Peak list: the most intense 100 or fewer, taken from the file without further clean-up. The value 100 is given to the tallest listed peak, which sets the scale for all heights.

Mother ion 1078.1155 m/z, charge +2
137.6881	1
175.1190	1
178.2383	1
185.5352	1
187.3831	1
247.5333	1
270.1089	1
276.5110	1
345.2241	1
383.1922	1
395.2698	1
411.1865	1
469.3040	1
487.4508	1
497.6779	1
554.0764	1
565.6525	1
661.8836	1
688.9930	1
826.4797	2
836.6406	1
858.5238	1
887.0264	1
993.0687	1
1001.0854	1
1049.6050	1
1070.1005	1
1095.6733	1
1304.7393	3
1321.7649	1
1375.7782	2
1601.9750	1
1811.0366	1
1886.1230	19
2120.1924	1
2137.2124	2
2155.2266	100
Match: GPDLGPLLAPELRPLAAELGR - 60%
Neutral mass: 2154.216 Da
What each peak is:
y1	175.12
b3	270.11
y3	345.22
b4	383.19
y8	826.48
y16++	858.52
y17++	887.03
y19++	1001.09
y20++	1049.61
y10	1095.67
y12-NH3	1304.74
y12	1321.76
y13-NH3	1375.78
b18	1811.04
y18	1886.12
precursor	2155.23

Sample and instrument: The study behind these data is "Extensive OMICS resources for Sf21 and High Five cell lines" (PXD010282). Species listed for the study: Spodoptera frugiperda and Trichoplusia ni. Conditions of this sample: strain: High Five; material: cells; extract: tryptic peptides, high pH reversed-phase prefractionated; method: MaxQuant Andromeda peak list, HCD FTMS. Proteolysis: trypsin. Multiply charged fragments may be listed at their singly charged m/z, since the data were charge-deconvoluted.